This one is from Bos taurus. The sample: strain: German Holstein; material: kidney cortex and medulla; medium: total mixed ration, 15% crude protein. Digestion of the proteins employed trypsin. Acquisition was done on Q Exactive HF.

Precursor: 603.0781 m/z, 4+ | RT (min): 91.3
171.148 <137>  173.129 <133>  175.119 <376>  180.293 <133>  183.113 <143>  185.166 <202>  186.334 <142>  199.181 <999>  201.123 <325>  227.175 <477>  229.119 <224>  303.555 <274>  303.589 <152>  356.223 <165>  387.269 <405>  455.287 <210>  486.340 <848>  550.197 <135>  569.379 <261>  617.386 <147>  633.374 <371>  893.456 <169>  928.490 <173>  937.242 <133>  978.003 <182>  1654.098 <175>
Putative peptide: LLEVVDDMLAHDIAQLM(ox)VLVR (confidence 75%) or LLEVVDDM(ox)LAHDIAQLMVLVR (confidence 15%)
Protein's organism: Bos taurus
Fragment ions, assuming the first:
* 175.119 = y1
* 199.181 = a2
* 201.123 = int EV-CO
* 227.175 = b2
* 229.119 = int EV
* 356.223 = b3
* 387.269 = y3
* 455.287 = b4
* 486.340 = y4
* 569.379 = y5-CH4SO
* 633.374 = y5
* 978.003 = y17^2